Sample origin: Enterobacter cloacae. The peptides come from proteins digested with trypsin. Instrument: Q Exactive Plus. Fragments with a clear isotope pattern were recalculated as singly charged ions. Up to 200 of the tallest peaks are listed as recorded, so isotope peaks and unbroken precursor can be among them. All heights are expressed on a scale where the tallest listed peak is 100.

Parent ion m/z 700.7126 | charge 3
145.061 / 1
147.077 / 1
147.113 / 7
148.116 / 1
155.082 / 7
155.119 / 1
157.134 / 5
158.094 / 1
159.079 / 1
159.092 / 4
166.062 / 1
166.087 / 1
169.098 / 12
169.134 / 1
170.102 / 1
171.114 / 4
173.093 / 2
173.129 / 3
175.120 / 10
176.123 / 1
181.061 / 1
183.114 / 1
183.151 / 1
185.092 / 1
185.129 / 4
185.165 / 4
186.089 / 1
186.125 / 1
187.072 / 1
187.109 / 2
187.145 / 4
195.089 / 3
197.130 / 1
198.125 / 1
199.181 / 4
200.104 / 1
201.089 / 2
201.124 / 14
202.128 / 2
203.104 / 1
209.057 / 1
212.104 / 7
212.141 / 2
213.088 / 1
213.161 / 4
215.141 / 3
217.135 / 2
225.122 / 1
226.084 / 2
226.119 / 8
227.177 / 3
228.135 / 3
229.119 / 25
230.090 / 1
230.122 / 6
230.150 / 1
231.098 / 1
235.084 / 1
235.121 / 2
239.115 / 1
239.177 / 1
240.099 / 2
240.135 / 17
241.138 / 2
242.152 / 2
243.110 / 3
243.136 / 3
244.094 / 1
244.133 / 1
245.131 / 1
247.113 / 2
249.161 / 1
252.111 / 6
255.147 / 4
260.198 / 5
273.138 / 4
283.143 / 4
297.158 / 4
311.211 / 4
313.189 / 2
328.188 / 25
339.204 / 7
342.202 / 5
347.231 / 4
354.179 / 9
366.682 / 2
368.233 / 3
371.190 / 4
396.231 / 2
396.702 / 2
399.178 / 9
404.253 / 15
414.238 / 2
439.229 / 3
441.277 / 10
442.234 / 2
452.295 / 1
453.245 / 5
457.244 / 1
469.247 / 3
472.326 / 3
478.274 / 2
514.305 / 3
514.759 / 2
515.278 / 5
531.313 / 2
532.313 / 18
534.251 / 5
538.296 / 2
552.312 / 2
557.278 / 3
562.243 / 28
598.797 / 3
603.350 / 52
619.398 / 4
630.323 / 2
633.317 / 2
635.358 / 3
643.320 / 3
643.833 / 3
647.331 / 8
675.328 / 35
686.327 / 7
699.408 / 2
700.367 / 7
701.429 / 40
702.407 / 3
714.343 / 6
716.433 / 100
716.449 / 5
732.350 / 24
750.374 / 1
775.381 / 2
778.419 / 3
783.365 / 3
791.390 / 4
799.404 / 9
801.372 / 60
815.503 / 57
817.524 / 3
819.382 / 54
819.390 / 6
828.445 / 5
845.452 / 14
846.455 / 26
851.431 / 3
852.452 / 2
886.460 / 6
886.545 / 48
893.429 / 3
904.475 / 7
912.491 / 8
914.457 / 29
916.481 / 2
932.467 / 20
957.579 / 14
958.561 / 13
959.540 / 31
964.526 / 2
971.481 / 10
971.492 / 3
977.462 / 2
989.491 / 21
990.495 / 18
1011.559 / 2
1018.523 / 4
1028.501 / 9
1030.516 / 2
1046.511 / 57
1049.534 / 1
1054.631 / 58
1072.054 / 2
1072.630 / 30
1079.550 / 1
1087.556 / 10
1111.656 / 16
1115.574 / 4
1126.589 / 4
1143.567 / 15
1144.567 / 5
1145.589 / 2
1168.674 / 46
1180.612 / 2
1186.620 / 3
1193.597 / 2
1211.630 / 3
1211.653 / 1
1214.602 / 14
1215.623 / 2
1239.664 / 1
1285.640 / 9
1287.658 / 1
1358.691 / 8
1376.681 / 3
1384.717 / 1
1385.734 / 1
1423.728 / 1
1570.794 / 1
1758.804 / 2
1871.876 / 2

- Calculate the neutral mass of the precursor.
  2099.116 Da; that is (m/z − 1.00728) times 3.

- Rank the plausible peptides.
  HGGFYLGSIGGPAAVLAQGSIK
How sure: 99%

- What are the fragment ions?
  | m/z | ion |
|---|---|
| 145.061 | int(GS) |
| 147.113 | y(1) |
| 148.116 | y(1) isotope |
| 155.082 | int(GP) |
| 157.134 | int(LA-CO) |
| 158.094 | int(QG-CO) |
| 169.098 | int(PA) |
| 170.102 | int(PA) isotope |
| 171.114 | int(LG) |
| 173.129 | int(SI-CO) |
| 183.114 | int(SI-H2O) |
| 185.129 | int(LA) |
| 185.165 | int(VL-CO) |
| 186.089 | int(QG) |
| 195.089 | b(2) |
| 200.104 | int(AQ) |
| 201.124 | int(SI) |
| 202.128 | int(SI) isotope |
| 212.104 | int(GGP) |
| 213.161 | int(VL) |
| 226.119 | int(GPA) |
| 228.135 | int(IGG) |
| 240.135 | int(PAA) |
| 241.138 | int(PAA) isotope |
| 242.152 | int(AAV) |
| 252.111 | b(3) |
| 260.198 | y(2) |
| 283.143 | int(GGPA) |
| 297.158 | int(GPAA) |
| 313.189 | int(LAQ) |
| 339.204 | int(PAAV) |
| 347.231 | y(3) |
| 366.682 | b(7)²⁺ |
| 399.178 | b(4) |
| 404.253 | y(4) |
| 514.305 | y(5)-H2O |
| 514.759 | b(11)-H2O²⁺ |
| 532.313 | y(5) |
| 534.251 | a(5) |
| 562.243 | b(5) |
| 598.797 | b(13)-H2O²⁺ |
| 603.350 | y(6) |
| 643.320 | b(14)²⁺ |
| 647.331 | a(6) |
| 675.328 | b(6) |
| 714.343 | b(7)-H2O |
| 716.433 | y(7) |
| 732.350 | b(7) |
| 791.390 | a(8) |
| 801.372 | b(8)-H2O |
| 815.503 | y(8) |
| 819.382 | b(8) |
| 886.545 | y(9) |
| 904.475 | a(9) |
| 914.457 | b(9)-H2O |
| 932.467 | b(9) |
| 957.579 | y(10) |
| 971.481 | b(10)-H2O |
| 989.491 | b(10) |
| 990.495 | b(10) isotope |
| 1028.501 | b(11)-H2O |
| 1046.511 | b(11) |
| 1054.631 | y(11) |
| 1111.656 | y(12) |
| 1115.574 | a(12) |
| 1143.567 | b(12) |
| 1144.567 | b(12) isotope |
| 1168.674 | y(13) |
| 1214.602 | b(13) |
| 1285.640 | b(14) |
| 1384.717 | b(15) |

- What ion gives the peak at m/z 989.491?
  m/z 989.491 is b(10): the first 10 residues (HGGFYLGSIG), charge 1+.